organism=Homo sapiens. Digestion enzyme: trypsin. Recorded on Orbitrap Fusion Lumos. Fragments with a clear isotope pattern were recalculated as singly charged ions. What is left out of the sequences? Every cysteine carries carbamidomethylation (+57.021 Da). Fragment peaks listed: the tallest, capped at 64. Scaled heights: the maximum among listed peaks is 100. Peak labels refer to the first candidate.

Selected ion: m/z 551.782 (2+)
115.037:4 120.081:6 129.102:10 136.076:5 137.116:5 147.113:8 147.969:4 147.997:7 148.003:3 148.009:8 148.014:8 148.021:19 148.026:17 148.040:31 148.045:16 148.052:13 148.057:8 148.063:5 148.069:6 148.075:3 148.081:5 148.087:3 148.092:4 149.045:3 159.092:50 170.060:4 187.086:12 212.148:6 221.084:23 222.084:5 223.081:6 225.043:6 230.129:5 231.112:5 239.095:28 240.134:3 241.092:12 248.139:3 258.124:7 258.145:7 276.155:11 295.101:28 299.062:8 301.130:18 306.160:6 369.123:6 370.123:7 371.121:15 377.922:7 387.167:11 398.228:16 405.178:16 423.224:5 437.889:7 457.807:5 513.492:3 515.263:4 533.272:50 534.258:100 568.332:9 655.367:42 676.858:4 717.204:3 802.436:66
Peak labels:
212.148 y2
398.228 y3
568.332 y5
655.367 y6
802.436 y7
301.130 b3
137.116 y1-H2O
276.155 y5-NH3++
240.134 internal-SGL-H2O
258.145 internal-SGL
120.081 imm. F
159.092 imm. W
Sequences that fit:
* GGWFSGLWGK[Label:13C(6)15N(2)] - almost certain
Modified residues: a heavy SILAC label on K10; Formula: C48[13C]6H71N11[15N]2O12; Theoretical neutral mass: 1101.5487 Da; Bonds covered: 5 of 9; Source protein: Intermembrane lipid transfer protein VPS13C (VPS13C, Q709C8); Protein positions: 471-480; Observed mass: 1101.549 Da